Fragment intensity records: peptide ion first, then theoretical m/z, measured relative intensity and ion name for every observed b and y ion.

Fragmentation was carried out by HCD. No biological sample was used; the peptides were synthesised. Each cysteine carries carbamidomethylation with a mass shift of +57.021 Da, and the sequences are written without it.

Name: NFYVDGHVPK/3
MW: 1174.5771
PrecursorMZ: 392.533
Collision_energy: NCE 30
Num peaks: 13
147.113 42 y1
240.650 13 y4++
244.166 100 y2
262.119 12 b2
269.161 34 y5++
326.674 57 y6++
343.234 26 y3
376.208 65 y7++
457.740 12 y8++
524.250 3 b4
537.314 29 y5
652.341 87 y6
751.410 22 y7

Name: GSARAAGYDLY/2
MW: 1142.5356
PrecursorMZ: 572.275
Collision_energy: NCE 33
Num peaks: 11
145.061 1 b2
182.081 22 y1
295.165 5 y2
372.199 3 b4
425.196 3 b9++
443.236 2 b5
514.273 6 b6
571.295 7 b7
734.358 8 b8
849.385 100 b9
962.469 15 b10

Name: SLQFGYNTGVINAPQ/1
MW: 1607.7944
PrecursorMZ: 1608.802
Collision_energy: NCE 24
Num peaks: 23
244.129 4 y2
315.166 1 y3
329.182 1 b3
429.209 1 y4
533.272 1 b5
542.293 2 y5
641.362 1 y6
696.335 2 b6
698.383 4 y7
799.431 7 y8
810.378 2 b7
911.426 6 b8
913.474 7 y9
968.447 3 b9
1067.516 21 b10
1076.537 2 y10
1133.559 4 y11
1180.600 25 b11
1280.627 4 y12
1294.643 15 b12
1365.680 100 b13
1408.686 4 y13
1462.733 2 b14

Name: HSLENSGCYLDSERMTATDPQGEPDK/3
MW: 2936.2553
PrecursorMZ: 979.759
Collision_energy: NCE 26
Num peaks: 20
147.113 10 y1
225.098 36 b2
359.193 56 y3
467.225 13 b4
545.257 9 y5
668.300 5 b6
770.368 100 y7
831.375 13 y15++
1026.941 8 b18++
1026.963 8 y18++
1084.455 94 b19++
1135.489 8 y20++
1179.005 11 y21++
1197.010 6 b21++
1236.026 19 y22++
1276.526 14 b11
1290.042 25 b23++
1300.547 9 y23++
1357.089 23 y24++
1400.605 22 y25++

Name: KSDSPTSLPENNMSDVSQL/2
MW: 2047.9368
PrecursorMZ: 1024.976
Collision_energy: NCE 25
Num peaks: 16
260.160 11 y2
347.193 18 y3
418.193 6 b4
616.294 7 b6
648.320 4 y6
701.319 4 b13++
703.326 9 b7
802.349 10 b15++
816.410 100 b8
851.883 7 b16++
893.403 8 y8
895.399 4 b17++
959.428 10 b18++
1042.505 6 b10
1233.542 36 y11
1401.631 4 b13

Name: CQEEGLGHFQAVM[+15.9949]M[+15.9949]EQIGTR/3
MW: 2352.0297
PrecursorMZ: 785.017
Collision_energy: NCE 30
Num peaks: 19
175.119 15 y1
276.167 13 y2
289.096 100 b2
333.188 47 y3
418.139 43 b3
446.272 17 y4
529.722 11 b9++
574.331 13 y5
593.751 29 b10++
629.269 35 b11++
818.882 31 y14++
850.409 33 y7
903.935 51 y16++
911.368 10 b8
968.456 43 y17++
997.444 50 y8
1032.978 82 y18++
1167.550 38 y10
1186.495 15 b10